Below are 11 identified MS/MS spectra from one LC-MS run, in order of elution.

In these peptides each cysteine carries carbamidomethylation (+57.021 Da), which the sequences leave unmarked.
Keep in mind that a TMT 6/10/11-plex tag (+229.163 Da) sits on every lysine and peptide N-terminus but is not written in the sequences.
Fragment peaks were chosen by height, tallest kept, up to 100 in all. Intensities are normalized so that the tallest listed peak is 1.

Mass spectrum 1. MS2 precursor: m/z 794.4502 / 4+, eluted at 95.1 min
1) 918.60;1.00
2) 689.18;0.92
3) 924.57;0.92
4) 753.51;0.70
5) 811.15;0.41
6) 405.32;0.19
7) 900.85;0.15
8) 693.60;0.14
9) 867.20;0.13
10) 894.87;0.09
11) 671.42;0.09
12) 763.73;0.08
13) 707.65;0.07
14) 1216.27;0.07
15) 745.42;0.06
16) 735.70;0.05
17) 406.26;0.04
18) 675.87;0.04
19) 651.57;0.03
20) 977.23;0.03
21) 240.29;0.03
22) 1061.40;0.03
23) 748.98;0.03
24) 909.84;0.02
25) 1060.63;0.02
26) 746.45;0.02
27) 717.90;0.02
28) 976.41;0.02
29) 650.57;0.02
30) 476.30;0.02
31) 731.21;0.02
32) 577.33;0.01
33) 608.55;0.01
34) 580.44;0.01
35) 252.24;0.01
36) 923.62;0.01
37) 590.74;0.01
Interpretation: KEEAPEKAPAAAAPAPAAAPATAPAAF
Confidence in the match: fairly high
Next best: none found
Fragment ions: {"924.57": "b23+++", "811.15": "b19+++", "405.32": "y4", "900.85": "b22+++", "867.20": "b21+++", "894.87": "b22-H2O+++ or b22-NH3+++", "763.73": "b17+++", "707.65": "b15+++", "745.42": "y8", "406.26": "y4 M+1", "651.57": "b13+++", "1060.63": "b15++", "746.45": "y8 M+1", "577.33": "y6"}

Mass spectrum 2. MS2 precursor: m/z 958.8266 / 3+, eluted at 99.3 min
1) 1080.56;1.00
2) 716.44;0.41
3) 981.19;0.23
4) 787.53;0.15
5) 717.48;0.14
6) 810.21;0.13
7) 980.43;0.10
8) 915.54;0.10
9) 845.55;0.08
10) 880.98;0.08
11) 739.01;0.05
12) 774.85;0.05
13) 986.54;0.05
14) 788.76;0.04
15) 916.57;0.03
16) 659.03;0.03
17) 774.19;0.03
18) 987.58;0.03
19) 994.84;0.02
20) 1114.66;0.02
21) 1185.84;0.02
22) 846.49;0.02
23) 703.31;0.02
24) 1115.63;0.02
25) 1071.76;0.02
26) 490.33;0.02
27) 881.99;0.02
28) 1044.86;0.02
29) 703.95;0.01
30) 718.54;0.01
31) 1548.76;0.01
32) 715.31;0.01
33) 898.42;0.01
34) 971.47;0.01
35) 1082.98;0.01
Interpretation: EYSAEAGGPATAAAAAAAQAQAPEGGK
Confidence in the match: fairly high
Next best: none found
Fragment ions: {"716.44": "y5", "787.53": "y6", "717.48": "y5 M+1", "810.21": "b16++", "980.43": "b20++", "915.54": "y7", "845.55": "b17++", "880.98": "b18++", "739.01": "b14++", "774.85": "b15++", "986.54": "y8", "916.57": "y7 M+1", "987.58": "y8 M+1", "1114.66": "y9", "1185.84": "y10", "1115.63": "y9 M+1", "490.33": "y3"}

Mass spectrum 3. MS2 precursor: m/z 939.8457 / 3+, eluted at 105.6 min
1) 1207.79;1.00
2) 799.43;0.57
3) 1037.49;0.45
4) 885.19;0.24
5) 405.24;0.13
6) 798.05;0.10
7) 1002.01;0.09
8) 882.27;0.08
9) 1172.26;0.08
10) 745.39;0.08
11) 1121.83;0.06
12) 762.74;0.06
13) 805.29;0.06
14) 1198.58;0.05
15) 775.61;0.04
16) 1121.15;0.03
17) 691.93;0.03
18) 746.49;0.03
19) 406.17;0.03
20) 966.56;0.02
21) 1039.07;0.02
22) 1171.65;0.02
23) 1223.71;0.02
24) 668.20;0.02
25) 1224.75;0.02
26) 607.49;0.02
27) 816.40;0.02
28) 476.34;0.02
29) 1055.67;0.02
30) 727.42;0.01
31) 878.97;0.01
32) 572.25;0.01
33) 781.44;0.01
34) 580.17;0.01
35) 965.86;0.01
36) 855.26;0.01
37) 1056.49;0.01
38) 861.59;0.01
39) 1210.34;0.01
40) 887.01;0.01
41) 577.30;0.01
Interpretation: EEAPEKAPAAAAPAPAAAPATAPAAF
Confidence in the match: fairly high
Next best: none found
Fragment ions: {"799.43": "y9-NH3", "1037.49": "b18++", "405.24": "y4", "798.05": "b12++", "1002.01": "b17++", "882.27": "b14++", "745.39": "y8", "762.74": "b11++", "746.49": "y8 M+1", "406.17": "y4 M+1", "1171.65": "b21++", "1223.71": "y14", "1224.75": "y14 M+1"}

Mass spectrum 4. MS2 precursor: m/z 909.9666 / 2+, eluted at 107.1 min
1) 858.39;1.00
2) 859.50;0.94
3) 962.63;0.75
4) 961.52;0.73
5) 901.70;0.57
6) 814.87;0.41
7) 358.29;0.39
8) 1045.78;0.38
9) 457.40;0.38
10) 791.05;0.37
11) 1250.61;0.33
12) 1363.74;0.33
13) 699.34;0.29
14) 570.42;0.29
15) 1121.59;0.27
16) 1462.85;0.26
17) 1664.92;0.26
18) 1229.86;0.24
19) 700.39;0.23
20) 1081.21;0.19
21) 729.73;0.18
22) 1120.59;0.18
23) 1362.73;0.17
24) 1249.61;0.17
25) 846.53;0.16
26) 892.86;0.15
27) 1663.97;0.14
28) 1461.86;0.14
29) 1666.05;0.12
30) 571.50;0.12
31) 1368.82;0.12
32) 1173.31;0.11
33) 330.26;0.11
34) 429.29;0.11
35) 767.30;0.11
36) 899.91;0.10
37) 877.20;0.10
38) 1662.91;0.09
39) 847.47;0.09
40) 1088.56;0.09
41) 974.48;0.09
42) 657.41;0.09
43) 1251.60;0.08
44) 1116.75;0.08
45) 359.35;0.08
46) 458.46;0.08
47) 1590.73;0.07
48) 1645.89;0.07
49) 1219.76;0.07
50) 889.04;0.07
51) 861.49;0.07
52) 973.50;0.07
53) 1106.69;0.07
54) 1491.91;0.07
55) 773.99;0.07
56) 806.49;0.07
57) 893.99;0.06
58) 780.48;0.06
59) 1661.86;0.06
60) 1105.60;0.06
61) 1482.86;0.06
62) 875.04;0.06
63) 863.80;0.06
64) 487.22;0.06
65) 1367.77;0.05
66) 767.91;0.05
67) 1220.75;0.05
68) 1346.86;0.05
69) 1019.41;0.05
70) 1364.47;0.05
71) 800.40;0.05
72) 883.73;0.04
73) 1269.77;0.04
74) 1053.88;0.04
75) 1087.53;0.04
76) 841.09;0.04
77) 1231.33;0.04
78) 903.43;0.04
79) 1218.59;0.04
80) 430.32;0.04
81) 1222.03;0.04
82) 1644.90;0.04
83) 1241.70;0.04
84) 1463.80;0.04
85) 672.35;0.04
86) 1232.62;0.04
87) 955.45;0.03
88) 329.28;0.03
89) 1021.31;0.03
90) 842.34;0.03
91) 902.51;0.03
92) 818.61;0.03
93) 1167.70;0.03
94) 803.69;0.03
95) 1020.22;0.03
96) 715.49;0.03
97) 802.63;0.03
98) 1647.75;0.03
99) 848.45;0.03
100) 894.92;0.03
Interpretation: QVIEFDGSYVNYR
Confidence in the match: high
Next best: none found
Fragment ions: {"858.39": "y7", "961.52": "b6", "358.29": "b1", "457.40": "b2", "1250.61": "b9-H2O", "699.34": "b4", "570.42": "b3", "1120.59": "y9", "1362.73": "y11", "1249.61": "y10", "846.53": "b5", "1461.86": "y12", "571.50": "b3 M+1", "330.26": "a1", "429.29": "a2", "847.47": "b5 M+1", "1088.56": "b8-NH3", "1251.60": "b9-H2O M+1", "359.35": "b1 M+1", "458.46": "b2 M+1", "973.50": "y8", "1105.60": "b8", "1367.77": "b10", "1087.53": "b8-H2O", "1644.90": "b12", "1232.62": "y10-NH3", "955.45": "y8-H2O", "818.61": "a5"}

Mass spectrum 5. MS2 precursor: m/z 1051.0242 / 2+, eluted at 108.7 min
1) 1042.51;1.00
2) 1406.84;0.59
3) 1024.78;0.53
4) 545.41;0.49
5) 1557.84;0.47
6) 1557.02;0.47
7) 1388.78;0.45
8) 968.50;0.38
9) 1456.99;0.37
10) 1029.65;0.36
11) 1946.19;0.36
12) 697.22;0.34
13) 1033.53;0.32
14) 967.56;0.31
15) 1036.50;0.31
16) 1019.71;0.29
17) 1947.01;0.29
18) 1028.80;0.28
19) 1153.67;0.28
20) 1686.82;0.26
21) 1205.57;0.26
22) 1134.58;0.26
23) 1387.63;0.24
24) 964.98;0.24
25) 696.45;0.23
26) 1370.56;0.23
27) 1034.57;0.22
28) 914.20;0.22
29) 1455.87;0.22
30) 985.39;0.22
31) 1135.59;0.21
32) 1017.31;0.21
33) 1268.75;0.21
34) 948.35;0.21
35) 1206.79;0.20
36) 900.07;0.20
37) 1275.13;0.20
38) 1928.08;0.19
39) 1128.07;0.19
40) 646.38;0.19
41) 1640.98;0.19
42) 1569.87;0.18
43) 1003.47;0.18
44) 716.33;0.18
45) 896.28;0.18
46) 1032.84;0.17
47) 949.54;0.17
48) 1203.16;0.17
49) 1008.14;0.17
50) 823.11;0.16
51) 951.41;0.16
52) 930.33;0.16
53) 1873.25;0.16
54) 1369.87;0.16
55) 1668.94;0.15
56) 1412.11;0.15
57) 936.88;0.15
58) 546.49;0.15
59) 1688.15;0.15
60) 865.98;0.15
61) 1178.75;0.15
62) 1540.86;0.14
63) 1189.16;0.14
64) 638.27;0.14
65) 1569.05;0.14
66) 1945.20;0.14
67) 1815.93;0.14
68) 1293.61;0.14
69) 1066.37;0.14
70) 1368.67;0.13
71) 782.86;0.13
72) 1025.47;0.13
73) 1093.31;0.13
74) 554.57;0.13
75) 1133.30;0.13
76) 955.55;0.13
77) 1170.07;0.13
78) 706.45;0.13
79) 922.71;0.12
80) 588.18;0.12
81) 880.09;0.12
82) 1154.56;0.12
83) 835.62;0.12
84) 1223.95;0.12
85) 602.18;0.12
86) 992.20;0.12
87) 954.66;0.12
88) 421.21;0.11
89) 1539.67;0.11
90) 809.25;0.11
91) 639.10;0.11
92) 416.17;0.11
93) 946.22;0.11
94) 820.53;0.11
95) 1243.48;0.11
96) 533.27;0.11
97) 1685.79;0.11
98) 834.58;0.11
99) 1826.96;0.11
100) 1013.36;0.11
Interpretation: GEETSTNSVASIYAWTR
Confidence in the match: high
Next best: none found
Fragment ions: {"1042.51": "precursor-H2O++", "545.41": "b3", "1557.84": "y14 M+1", "1557.02": "y14", "1388.78": "b12-NH3", "967.56": "y8", "1153.67": "y10", "1205.57": "b10", "1134.58": "b9", "696.45": "y5", "1455.87": "y13", "1135.59": "b9 M+1", "646.38": "b4", "546.49": "b3 M+1", "1540.86": "a13", "1368.67": "y12", "1154.56": "y10 M+1", "416.17": "b2", "533.27": "y4", "1685.79": "y15", "834.58": "b6 or y15-H2O++"}

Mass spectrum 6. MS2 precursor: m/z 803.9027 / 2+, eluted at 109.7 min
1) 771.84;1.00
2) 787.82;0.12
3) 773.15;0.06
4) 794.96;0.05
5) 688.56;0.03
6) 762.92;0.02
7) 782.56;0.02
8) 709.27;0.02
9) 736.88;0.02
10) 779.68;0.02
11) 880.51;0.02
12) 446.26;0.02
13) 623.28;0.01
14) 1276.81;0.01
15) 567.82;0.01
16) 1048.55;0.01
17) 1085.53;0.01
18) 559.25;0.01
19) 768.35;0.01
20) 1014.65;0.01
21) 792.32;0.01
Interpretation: SEIEYYAM(+15.99)LSR
Confidence in the match: fairly high
Next best: none found
Fragment ions: {"794.96": "precursor-H2O++", "688.56": "b4", "1085.53": "b7"}

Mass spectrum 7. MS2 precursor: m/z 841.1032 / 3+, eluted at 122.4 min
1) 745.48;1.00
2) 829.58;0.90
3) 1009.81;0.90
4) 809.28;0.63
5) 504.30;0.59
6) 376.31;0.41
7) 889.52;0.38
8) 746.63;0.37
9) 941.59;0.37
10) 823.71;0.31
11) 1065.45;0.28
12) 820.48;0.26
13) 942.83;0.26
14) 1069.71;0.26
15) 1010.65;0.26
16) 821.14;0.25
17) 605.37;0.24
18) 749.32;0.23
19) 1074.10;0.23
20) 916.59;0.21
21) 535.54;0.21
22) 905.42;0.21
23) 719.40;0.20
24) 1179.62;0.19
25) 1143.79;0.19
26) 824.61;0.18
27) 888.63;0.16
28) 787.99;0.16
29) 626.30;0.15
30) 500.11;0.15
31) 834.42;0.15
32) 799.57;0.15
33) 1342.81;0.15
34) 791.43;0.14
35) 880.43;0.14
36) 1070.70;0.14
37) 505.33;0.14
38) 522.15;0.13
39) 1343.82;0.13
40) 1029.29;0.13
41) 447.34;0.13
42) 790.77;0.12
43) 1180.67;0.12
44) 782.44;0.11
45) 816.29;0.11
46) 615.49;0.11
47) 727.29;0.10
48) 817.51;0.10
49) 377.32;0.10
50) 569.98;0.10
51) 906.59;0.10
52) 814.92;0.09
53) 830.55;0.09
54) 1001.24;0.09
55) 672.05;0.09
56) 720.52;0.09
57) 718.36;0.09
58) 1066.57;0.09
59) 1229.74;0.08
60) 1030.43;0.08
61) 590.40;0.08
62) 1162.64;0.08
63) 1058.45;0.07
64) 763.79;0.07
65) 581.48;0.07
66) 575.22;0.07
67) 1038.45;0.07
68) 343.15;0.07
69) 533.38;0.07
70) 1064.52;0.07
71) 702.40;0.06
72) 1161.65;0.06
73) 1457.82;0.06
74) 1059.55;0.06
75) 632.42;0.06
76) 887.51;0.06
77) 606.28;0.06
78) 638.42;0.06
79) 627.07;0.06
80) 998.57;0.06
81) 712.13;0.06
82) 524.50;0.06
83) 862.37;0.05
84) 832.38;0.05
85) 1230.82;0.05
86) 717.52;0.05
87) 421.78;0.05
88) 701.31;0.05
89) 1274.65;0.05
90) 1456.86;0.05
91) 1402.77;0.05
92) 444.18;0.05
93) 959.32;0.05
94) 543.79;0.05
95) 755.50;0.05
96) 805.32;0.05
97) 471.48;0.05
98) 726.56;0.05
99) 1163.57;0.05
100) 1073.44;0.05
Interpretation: ITMGLPVGACINCADNTGAK
Confidence in the match: high
Next best: none found
Fragment ions: {"745.48": "b5", "1009.81": "b17++", "809.28": "b13++", "504.30": "y3", "376.31": "y1", "746.63": "b5 M+1", "941.59": "b7", "1065.45": "y8", "1069.71": "b9", "605.37": "y4", "905.42": "y7", "719.40": "y5", "1179.62": "y9", "834.42": "y6", "1342.81": "b11", "1070.70": "b9 M+1", "505.33": "y3 M+1", "1343.82": "b11 M+1", "447.34": "y2", "790.77": "y13++", "1180.67": "y9 M+1", "615.49": "b10++", "377.32": "y1 M+1", "906.59": "y7 M+1", "672.05": "b11++", "720.52": "y5 M+1", "1066.57": "y8 M+1", "1229.74": "b10", "590.40": "y9++", "1162.64": "y9-NH3", "575.22": "b3", "343.15": "b1", "533.38": "y8++", "1064.52": "b19-H2O++", "702.40": "y5-NH3", "1161.65": "y9-H2O", "632.42": "b4", "887.51": "y7-H2O", "606.28": "y4 M+1", "998.57": "b8", "1230.82": "b10 M+1", "1274.65": "y10-H2O", "1456.86": "b12", "1163.57": "y9-NH3 M+1", "1073.44": "b19++"}

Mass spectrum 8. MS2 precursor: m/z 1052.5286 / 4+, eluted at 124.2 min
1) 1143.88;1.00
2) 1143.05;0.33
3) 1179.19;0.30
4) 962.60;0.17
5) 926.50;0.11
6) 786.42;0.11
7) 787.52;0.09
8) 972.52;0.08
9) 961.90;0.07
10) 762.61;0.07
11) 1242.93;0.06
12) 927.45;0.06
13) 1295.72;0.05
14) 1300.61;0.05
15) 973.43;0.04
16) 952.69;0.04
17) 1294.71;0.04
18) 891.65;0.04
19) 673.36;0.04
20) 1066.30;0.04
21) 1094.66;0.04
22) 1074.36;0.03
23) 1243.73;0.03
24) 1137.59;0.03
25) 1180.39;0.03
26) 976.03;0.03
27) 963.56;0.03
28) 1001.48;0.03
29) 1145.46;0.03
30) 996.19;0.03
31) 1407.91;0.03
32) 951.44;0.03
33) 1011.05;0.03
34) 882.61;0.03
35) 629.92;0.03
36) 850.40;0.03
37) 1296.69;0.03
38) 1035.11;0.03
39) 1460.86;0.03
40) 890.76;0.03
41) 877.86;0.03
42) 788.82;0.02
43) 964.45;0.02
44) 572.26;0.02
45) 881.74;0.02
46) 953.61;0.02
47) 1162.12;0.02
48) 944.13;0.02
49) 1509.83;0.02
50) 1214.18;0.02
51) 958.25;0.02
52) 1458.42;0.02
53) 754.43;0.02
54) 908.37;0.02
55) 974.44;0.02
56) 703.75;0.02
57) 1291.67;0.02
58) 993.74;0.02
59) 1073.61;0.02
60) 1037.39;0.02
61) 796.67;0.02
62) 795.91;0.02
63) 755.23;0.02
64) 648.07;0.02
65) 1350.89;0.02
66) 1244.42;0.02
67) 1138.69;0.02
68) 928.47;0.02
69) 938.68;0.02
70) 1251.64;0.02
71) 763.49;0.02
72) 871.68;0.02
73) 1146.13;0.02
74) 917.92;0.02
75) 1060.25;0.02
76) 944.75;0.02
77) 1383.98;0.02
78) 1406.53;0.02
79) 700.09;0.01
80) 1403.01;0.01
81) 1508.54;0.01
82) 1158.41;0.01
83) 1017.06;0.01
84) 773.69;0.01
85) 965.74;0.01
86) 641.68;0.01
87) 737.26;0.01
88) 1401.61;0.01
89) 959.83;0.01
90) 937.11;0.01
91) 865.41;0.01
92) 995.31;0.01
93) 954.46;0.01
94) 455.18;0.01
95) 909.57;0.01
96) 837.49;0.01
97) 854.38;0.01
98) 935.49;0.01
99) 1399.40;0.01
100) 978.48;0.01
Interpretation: DNLTLWTSDMTTDGAAPAPQAAGEEKAEEVSGEK
Confidence in the match: fairly high
Next best: none found
Fragment ions: {"1143.05": "y18++", "926.50": "b15++", "786.42": "b5", "972.52": "b6", "1242.93": "y21++", "973.43": "b6 M+1", "673.36": "b4", "572.26": "b3", "1214.18": "y20++"}

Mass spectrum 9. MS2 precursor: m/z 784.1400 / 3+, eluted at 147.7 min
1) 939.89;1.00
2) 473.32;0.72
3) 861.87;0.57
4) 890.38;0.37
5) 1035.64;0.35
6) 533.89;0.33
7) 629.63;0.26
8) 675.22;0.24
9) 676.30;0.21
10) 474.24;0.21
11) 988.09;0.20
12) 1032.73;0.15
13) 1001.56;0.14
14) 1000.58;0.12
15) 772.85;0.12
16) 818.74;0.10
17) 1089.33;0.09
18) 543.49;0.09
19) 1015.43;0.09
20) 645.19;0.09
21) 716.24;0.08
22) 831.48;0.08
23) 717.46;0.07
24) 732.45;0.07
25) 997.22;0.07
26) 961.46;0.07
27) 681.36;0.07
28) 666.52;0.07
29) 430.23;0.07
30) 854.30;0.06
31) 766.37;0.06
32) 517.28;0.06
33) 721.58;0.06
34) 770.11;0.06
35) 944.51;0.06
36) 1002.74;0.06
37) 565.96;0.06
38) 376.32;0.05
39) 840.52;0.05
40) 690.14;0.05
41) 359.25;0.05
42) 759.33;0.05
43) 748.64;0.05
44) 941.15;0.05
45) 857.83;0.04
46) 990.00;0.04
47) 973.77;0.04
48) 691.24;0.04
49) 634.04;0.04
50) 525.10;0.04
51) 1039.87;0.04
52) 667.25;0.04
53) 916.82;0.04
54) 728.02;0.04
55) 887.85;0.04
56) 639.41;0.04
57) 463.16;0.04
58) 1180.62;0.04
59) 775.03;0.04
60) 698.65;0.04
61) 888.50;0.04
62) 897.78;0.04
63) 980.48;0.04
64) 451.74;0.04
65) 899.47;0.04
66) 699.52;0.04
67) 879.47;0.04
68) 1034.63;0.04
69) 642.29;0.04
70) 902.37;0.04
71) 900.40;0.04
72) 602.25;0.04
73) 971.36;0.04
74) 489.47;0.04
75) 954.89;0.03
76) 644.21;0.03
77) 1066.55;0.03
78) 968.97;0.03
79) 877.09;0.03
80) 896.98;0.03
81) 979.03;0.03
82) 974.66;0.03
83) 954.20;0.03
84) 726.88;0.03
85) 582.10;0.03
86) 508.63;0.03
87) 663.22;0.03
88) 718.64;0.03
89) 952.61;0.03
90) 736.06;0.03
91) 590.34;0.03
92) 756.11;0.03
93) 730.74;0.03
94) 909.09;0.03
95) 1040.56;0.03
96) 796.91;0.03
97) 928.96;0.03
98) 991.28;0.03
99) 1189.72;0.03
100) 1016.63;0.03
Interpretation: TVITPDPLLSIDQVGVPK
Confidence in the match: high
Next best: none found
Fragment ions: {"939.89": "b16++", "473.32": "y2", "861.87": "b14++", "890.38": "b15++", "533.89": "b8++", "629.63": "y4", "474.24": "y2 M+1", "988.09": "b17++", "543.49": "b3", "376.32": "y1"}

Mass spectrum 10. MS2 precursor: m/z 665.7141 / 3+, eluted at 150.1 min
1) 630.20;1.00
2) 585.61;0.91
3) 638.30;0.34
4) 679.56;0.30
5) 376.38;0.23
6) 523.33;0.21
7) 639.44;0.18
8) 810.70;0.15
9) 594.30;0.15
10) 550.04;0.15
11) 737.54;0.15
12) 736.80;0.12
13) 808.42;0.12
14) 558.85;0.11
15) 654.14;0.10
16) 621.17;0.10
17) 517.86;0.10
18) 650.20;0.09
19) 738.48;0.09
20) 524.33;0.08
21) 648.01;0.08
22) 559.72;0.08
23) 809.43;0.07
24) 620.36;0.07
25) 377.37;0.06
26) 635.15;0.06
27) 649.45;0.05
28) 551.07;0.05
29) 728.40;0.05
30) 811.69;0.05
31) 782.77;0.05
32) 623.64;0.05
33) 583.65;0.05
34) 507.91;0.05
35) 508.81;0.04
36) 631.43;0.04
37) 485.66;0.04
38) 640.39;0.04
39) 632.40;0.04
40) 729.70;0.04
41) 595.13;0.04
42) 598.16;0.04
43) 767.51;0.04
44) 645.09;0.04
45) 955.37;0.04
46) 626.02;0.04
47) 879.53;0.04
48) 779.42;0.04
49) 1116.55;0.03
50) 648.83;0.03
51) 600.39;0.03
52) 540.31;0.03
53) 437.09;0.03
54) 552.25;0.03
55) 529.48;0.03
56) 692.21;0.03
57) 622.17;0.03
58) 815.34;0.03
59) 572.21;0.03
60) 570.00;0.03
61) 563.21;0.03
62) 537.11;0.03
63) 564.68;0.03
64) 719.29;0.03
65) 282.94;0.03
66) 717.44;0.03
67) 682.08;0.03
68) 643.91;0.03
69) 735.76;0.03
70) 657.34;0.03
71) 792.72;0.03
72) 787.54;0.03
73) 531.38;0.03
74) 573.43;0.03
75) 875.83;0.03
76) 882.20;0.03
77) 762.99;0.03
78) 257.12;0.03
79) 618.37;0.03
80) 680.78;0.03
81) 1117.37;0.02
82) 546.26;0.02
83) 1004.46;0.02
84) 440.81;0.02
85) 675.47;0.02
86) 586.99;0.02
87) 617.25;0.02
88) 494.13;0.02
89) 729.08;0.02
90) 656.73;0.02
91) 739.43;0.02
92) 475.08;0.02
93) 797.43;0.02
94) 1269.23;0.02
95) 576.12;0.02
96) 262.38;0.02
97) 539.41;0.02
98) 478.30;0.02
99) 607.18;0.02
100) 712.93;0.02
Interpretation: ILLMDEATAAVDFK
Confidence in the match: high
Next best: none found
Fragment ions: {"630.20": "b10++", "585.61": "b9-H2O++", "638.30": "y3", "679.56": "b11++", "376.38": "y1", "523.33": "y2", "639.44": "y3 M+1", "810.70": "b13++", "594.30": "b9++", "550.04": "b8-H2O++", "737.54": "y4", "736.80": "b12++", "808.42": "y5", "558.85": "b8++", "621.17": "b10-H2O++ or y3-NH3", "738.48": "y4 M+1", "524.33": "y2 M+1", "809.43": "y5 M+1", "377.37": "y1 M+1", "879.53": "y6", "1116.55": "b8", "815.34": "b5", "1117.37": "b8 M+1"}

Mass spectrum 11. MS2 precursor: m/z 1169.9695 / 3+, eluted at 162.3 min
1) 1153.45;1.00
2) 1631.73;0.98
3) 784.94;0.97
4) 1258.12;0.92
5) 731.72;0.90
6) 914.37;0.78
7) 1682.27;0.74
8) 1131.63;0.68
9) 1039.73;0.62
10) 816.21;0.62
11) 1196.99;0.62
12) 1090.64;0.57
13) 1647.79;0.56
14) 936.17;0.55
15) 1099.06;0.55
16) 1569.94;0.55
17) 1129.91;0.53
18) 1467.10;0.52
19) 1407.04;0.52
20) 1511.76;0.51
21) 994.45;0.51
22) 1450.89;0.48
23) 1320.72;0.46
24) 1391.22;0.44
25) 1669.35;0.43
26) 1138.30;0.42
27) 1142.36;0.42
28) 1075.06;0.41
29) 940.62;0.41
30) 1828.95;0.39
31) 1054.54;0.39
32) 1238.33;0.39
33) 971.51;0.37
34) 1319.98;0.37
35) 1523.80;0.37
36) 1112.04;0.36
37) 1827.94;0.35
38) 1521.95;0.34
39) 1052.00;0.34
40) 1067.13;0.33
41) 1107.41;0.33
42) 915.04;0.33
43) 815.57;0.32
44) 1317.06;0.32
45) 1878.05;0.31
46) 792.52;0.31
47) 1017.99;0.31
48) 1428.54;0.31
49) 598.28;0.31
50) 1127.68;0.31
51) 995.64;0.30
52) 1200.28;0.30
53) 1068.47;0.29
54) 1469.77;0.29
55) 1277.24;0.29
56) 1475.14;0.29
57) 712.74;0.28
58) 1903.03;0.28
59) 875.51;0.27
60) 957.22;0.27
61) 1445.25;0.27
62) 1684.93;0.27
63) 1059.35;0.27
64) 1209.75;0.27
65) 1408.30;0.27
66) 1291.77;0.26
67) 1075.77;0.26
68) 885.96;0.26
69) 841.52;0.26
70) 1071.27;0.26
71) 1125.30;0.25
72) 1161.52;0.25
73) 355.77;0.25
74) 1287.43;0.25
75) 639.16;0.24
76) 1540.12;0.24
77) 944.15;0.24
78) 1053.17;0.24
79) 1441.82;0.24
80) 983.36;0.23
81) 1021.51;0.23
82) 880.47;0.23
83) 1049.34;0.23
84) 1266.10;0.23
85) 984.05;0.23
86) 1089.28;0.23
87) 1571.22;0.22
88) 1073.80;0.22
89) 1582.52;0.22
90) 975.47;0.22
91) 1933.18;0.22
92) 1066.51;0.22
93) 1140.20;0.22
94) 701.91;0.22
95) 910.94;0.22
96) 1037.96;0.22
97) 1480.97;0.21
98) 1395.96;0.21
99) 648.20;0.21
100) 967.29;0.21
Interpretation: IAVQSSEGDEPLLLPVPAAPYPSTFTPVQVR
Confidence in the match: fairly high
Next best: none found
Fragment ions: {"914.37": "y17++", "1131.63": "y10", "816.21": "y15++", "1196.99": "y22++", "1391.22": "y26++", "815.57": "b6", "1878.05": "b16", "598.28": "y5", "1059.35": "b19++", "841.52": "b14++"}

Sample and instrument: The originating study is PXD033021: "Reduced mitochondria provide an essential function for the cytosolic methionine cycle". Organism: Paratrimastix pyriformis. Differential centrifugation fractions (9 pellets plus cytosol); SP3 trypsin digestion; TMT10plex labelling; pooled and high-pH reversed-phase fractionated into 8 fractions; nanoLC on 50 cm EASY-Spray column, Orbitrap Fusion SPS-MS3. Recorded for this sample: material: cells; tmt channels: differential centrifugation subcellular fractions (LOPIT). The protease here was trypsin. MS/MS on Orbitrap Fusion, fragmentation by CID. Fragments were measured at unit resolution, so match them within 0.5 m/z.